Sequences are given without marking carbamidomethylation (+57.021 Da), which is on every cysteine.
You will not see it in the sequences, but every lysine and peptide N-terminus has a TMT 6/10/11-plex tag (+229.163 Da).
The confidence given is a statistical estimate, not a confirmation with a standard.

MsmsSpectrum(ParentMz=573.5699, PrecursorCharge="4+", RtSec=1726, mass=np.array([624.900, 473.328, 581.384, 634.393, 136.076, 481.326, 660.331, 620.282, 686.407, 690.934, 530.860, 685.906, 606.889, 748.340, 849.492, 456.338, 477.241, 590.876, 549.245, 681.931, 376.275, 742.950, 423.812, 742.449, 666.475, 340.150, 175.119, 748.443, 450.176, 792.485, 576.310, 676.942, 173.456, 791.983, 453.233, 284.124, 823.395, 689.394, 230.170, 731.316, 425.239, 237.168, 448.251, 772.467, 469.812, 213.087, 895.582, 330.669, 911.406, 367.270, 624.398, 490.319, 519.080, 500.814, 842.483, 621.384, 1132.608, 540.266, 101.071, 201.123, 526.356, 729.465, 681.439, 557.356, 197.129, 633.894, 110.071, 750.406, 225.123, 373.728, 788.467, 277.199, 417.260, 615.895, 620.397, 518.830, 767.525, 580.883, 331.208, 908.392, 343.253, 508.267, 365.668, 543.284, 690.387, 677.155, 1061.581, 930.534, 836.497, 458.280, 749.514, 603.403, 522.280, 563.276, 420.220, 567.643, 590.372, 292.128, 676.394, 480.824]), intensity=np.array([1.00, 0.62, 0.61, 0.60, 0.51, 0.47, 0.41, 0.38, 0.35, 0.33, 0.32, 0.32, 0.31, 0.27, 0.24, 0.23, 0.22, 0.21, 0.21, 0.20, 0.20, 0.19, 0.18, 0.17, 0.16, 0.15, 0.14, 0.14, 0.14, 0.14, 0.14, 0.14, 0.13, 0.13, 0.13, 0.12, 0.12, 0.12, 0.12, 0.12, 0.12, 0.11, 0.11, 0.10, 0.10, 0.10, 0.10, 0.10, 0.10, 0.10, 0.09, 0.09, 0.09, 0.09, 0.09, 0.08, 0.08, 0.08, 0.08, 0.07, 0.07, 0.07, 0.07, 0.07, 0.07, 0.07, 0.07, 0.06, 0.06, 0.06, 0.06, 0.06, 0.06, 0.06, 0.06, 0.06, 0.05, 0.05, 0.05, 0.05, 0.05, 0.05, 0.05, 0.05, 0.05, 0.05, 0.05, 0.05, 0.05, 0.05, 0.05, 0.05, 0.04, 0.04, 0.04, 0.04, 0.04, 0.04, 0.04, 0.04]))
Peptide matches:
1) HKLTLESLYQAVCDR [very high]
PTMs: only the fixed ones
Chemical formula: C95[13C]8H169N25[15N]2O29S
Precursor error: -0.2 ppm
Cleavages seen: 10 of 14
Protein: Ubiquitin carboxyl-terminal hydrolase 4 (USP4, Q13107)
Position in protein: 612-626
Organism: Homo sapiens
Stretches of unproven order: H1-T4, C13-D14
Peak labels:
imm. Q: 101.071
imm. H: 110.071
imm. Y: 136.076
y1: 175.119
cleaved tag: 230.170
y6-18(2+): 365.668
y3: 450.176
b4(2+): 469.812
b5(2+): 526.356
y4: 549.245
b6(2+): 590.876
y5: 620.282
b7(2+): 634.393
b8-18(2+): 681.931
b8(2+): 690.934
y6-17: 731.316
y6: 748.340
b9(2+): 772.467
b10(2+): 836.497
y7: 911.406

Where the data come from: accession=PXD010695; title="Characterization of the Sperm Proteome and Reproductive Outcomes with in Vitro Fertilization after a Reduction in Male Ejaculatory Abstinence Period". The sample is from Homo sapiens. Recorded for this sample: material: sperm from semen; clinical group: normal. Protease used: trypsin. The instrument in this experiment was Orbitrap Fusion; ions were fragmented by HCD.